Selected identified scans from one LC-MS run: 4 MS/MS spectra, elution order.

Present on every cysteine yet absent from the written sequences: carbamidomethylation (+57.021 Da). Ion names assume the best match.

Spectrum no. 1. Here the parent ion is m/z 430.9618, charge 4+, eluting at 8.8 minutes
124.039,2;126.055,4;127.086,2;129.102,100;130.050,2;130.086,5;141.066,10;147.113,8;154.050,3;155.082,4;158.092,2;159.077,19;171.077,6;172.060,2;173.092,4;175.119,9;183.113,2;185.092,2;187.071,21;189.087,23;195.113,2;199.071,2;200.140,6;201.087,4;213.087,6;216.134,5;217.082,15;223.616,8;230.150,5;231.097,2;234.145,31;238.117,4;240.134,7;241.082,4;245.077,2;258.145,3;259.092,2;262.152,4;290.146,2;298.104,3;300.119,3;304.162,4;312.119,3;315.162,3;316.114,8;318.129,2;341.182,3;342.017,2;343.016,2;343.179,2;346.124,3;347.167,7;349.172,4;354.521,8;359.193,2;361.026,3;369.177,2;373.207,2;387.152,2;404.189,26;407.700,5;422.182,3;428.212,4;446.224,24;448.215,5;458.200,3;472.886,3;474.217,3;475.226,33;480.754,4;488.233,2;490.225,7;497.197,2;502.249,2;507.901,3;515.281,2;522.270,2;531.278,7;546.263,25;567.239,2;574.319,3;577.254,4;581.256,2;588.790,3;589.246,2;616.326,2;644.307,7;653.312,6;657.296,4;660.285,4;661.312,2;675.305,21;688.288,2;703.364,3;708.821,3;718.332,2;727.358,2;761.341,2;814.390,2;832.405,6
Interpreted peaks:
129.102,y1-H2O
130.086,y1-NH3
147.113,y1
183.113,b2-NH3
200.140,b2
216.134,y2-H2O
223.616,y4^2
234.145,y2
300.119,internal PDS
341.182,internal KPD
343.179,y6-H2O^2
346.124,internal SEE
349.172,y3
354.521,y9^3
359.193,internal TKE
407.700,y7-H2O^2
428.212,y4-H2O
446.224,y4
474.217,internal KSEE
480.754,y8^2
488.233,internal TKEE
507.901,y13^3
515.281,internal KEEK
522.270,y9-H2O^2
531.278,y9^2
574.319,y5
588.790,y10^2
644.307,y11-H2O^2
653.312,y11^2
660.285,b6
703.364,y6
814.390,y7-H2O
832.405,y7
Possible sequences:
1) AKSEEN[Deamidated]TKEEKPDSK	99%
Mass error: +1.0 ppm

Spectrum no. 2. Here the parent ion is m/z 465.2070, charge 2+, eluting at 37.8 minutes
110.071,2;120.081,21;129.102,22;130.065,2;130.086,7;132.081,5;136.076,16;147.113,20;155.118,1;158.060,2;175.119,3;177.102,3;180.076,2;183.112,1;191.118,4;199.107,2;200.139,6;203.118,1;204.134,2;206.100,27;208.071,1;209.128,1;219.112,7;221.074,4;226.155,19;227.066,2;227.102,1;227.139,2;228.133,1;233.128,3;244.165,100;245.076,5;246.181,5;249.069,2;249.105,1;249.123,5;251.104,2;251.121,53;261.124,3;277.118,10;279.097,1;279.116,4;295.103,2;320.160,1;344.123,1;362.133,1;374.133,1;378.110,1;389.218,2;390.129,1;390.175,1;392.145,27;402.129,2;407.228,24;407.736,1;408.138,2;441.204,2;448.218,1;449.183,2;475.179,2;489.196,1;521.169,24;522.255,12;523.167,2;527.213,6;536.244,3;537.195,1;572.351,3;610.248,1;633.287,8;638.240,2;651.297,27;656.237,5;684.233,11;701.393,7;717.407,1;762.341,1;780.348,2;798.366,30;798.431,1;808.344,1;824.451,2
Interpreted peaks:
120.081,imm. F
129.102,y1-H2O
130.086,y1-NH3
136.076,imm. Y
147.113,y1
226.155,y2-H2O
227.066,internal ED-H2O
227.139,y2-NH3
233.128,internal YP-CO
244.165,y2
245.076,internal ED
249.123,internal FE-CO
251.104,internal DY-CO
251.121,a2
261.124,internal YP
277.118,internal FE
279.097,internal DY
279.116,b2
374.133,internal FED-H2O
389.218,y3-H2O
390.129,internal EDY-H2O
392.145,internal FED
407.228,y3
408.138,internal EDY
522.255,y4
633.287,y5-H2O
651.297,y5
780.348,y6-H2O
798.366,y6
Possible sequences:
1) MFEDYPK	99%
Mass error: -0.7 ppm

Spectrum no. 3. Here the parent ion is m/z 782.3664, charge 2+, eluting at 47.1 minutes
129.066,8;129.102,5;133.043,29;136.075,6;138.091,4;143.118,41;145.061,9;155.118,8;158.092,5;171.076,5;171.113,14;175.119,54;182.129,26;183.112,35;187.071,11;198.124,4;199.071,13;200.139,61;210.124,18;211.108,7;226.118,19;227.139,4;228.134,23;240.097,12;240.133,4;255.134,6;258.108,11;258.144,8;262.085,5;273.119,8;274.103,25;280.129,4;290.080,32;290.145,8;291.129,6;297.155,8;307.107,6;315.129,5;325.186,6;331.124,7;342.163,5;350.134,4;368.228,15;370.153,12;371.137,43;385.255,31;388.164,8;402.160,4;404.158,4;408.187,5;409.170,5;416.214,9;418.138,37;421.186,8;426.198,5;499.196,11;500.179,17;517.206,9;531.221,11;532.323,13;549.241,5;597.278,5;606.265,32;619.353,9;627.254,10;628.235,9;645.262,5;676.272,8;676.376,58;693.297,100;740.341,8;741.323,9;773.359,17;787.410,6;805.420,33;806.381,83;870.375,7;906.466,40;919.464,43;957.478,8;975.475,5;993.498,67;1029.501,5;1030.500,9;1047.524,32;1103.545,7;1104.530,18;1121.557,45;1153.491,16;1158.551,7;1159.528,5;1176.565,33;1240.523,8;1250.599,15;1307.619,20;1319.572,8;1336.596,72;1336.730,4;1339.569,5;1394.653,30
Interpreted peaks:
133.043,imm. C(cam)
145.061,internal SG
158.092,y1-NH3
175.119,y1
200.139,a2
210.124,b2-H2O
211.108,b2-NH3
228.134,b2
240.097,internal EQ-H2O
240.133,internal ISG-H2O
258.108,internal EQ
258.144,internal ISG
262.085,internal CE-CO
273.119,y2-NH3
290.080,internal CE
290.145,y2
370.153,b3-H2O
371.137,b3-NH3
388.164,b3
404.158,y3-NH3
418.138,internal CEQ
421.186,y3
499.196,b4-H2O
500.179,b4-NH3
517.206,b4
531.221,internal CEQL
549.241,y4
606.265,y5
627.254,b5-H2O
628.235,b5-NH3
645.262,b5
676.272,y6-NH3
693.297,y6
740.341,b6-H2O
741.323,b6-NH3
773.359,precursor-H2O^2
806.381,y7
919.464,y8
1030.500,y9-NH3
1047.524,y9
1158.551,y10-H2O
1159.528,y10-NH3
1176.565,y10
1319.572,y11-NH3
1336.596,y11
Possible sequences:
1) QVCEQLISGQMN[Deamidated]R	99%
Mass error: +0.1 ppm

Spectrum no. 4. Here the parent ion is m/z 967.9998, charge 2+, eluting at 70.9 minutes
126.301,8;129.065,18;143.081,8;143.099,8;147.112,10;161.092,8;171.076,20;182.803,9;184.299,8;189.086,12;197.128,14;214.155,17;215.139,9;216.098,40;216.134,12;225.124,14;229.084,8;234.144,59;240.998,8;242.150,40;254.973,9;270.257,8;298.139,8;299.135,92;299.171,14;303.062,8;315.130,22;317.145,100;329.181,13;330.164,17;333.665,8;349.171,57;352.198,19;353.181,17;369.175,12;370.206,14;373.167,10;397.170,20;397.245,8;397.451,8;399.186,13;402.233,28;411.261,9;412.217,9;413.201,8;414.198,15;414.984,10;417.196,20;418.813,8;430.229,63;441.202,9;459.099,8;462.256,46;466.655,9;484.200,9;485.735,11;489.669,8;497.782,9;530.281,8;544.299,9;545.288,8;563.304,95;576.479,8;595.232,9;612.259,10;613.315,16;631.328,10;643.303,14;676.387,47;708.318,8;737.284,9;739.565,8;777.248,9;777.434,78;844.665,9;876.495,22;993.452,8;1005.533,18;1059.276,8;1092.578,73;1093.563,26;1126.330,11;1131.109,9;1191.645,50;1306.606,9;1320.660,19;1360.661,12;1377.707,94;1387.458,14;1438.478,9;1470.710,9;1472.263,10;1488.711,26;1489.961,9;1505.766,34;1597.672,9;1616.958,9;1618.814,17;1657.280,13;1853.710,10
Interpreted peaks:
147.112,y1
161.092,a2
171.076,b2-H2O
189.086,b2
197.128,internal TL-H2O
214.155,internal QI-CO
215.139,internal TL
216.098,internal SQ
216.134,y2-H2O
234.144,y2
242.150,internal QI
299.135,b3-H2O
299.171,internal IQG
315.130,internal QGQ[Deamidated]
317.145,b3
329.181,internal SQI
330.164,internal EVT
349.171,y3
370.206,internal QIQ
402.233,a4
412.217,b4-H2O
413.201,b4-NH3
414.198,internal QGQ[Deamidated]V
417.196,internal SEVT
430.229,b4
462.256,y4
545.288,y5-H2O
563.304,y5
676.387,y6
777.434,y7
876.495,y8
1092.578,y10
1191.645,y11
1377.707,y13
1505.766,y14
Possible sequences:
1) TSQIQGQ[Deamidated]VSEVTLTLDSK	98%
Mass error: +0.3 ppm

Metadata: The material is from Homo sapiens. Conditions of this sample: clinical group: histologically normal; time: adult; material: prostate; extract: basic reversed-phase peptide fractionation; method: basic reversed-phase fractionation, LTQ Orbitrap Elite; fraction: 03. Protein digestion was performed with trypsin. Acquired with HCD fragmentation.